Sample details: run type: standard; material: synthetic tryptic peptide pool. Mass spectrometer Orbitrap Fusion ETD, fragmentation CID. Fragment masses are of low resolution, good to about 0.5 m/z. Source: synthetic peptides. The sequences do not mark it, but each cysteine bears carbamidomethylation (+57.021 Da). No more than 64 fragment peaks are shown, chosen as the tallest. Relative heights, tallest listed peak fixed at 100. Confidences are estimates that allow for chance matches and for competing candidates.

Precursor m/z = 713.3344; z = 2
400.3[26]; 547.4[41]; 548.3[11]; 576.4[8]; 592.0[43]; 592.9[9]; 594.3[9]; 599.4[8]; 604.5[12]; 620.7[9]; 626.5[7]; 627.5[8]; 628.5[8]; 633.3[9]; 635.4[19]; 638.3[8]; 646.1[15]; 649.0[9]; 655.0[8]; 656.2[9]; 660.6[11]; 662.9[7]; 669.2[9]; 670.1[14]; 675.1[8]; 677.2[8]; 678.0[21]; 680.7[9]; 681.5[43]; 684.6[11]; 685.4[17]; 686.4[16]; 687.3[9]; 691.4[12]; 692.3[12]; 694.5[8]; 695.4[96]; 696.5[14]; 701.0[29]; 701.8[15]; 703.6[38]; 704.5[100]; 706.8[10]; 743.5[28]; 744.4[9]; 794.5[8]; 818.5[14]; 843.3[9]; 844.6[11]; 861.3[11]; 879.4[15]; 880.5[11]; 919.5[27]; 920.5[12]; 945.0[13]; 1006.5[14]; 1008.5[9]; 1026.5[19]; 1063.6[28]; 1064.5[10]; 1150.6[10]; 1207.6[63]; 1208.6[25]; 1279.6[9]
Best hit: AM(ox)GSGSTDGVFGPVK
Conf.: 0.90
Close rivals: none close
Modified residues: oxidation on M2 | Molecular formula: C60H96N16O22S | Calculated monoisotopic mass: 1424.6606 Da | Mass error: -4.4 ppm | Intensity explained: 42% | Bonds covered: 10 of 14 | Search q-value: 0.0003 | Peptide ends: one end was not made by the enzyme
Marked peaks: 400.3: y(4); 547.4: y(5); 548.3: y(5) 13C; 604.5: y(13)^2; 628.5: y(6)-H2O; 678.0: y(14)^2; 704.5: parent-H2O^2; 818.5: y(8); 861.3: b(10)-H2O; 879.4: b(10); 919.5: y(9); 920.5: y(9) 13C; 1006.5: y(10); 1008.5: b(11)-H2O; 1026.5: b(11); 1063.6: y(11); 1064.5: y(11) 13C; 1150.6: y(12); 1207.6: y(13); 1208.6: y(13) 13C; 1279.6: b(14)